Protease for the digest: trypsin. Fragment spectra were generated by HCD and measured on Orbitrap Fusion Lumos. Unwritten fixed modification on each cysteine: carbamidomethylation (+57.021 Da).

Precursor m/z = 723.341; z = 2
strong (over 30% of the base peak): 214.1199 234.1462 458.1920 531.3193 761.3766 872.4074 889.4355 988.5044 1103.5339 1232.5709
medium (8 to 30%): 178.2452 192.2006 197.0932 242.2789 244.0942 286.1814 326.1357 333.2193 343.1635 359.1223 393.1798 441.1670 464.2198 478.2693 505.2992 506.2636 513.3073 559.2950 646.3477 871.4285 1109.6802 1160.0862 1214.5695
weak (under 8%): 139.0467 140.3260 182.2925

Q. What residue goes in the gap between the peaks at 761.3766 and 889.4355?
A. Between the peaks lies a gap of 128.0589, matching glutamine (Q), for which the residue mass is 128.0586.

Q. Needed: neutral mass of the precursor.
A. Result 1444.667 Da; calc: (m/z − 1.00728) × 2.

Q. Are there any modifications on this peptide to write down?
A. No modifications to list.

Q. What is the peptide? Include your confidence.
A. VNEDVQDDPTVSK
Confidence: 0.99

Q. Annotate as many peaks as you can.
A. 531.32: y5 | 889.44: y8 | 1103.53: y10 | 761.38: y7 | 214.12: b2 | 1232.57: y11 | 234.15: y2 | 458.19: b4 | 872.41: y8-NH3 | 988.50: y9 | 244.09: internal-NE | 646.35: y6 | 359.12: internal-NED | 441.17: b4-NH3 | 326.14: b3-NH3 | 871.43: y8-H2O | 197.09: b2-NH3 | 343.16: b3 | 1214.57: y11-H2O | 513.31: y5-H2O | 333.22: y3

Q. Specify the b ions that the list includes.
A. b2, b3 and b4.

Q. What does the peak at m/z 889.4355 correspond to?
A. The peak at m/z 889.4355 is the ion y8, which here means the last 8 residues (QDDPTVSK), charge 1+.

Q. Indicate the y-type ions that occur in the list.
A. y2, y3, y5, y6, y7, y8, y9, y10 and y11.

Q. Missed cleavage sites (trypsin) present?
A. Missed sites: 0.